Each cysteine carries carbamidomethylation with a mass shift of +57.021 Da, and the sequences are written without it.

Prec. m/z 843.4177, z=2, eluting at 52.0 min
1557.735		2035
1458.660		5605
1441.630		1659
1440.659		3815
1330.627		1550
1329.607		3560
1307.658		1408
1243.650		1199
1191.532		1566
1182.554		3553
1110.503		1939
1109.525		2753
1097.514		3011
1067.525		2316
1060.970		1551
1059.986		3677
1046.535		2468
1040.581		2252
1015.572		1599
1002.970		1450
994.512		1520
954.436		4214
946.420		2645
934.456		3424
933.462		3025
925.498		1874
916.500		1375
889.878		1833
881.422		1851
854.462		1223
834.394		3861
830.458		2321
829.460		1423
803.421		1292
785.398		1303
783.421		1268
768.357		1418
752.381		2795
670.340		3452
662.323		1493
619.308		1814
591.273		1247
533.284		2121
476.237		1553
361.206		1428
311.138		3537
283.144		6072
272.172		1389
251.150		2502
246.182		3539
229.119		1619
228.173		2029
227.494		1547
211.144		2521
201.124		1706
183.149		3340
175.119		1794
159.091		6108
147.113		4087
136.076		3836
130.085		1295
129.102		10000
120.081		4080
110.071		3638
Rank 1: KVEFDISDYLDDVK - 0.99
PTMs: none; Molecular formula: C76H116N16O27; Precursor mass error: +0.7 ppm; Matched intensity: 44%; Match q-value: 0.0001; Organism: Bos taurus; Precursor neutral mass: 1684.821 Da
Peak labels: y_1 +K = 147.113; y_2 +V = 246.182; y_3 +D = 361.206; y_4 +D = 476.237; y_6 +YL = 752.381; y_8 +SD = 954.436; y_9 +I = 1067.525; y_10 +D = 1182.554; y_11 +F = 1329.607; y_12 +E = 1458.660; y_13 +V = 1557.735; b_2 +KV = 228.173; b_5 +EFD = 619.308; b_8 +ISD = 934.456; b_9 +Y = 1097.514; b_12 +LDD = 1440.659; y_1-H2O = 129.102; y_1-NH3 = 130.085; y_12-NH3 = 1441.630; b_2-NH3 = 211.144; imm(F) = 120.081; imm(Y) = 136.076

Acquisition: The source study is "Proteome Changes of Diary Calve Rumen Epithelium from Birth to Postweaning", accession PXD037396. Species of origin: Bos taurus. The digestion used trypsin. Mass spectrometer: Q Exactive HF. Fragmentation method: HCD.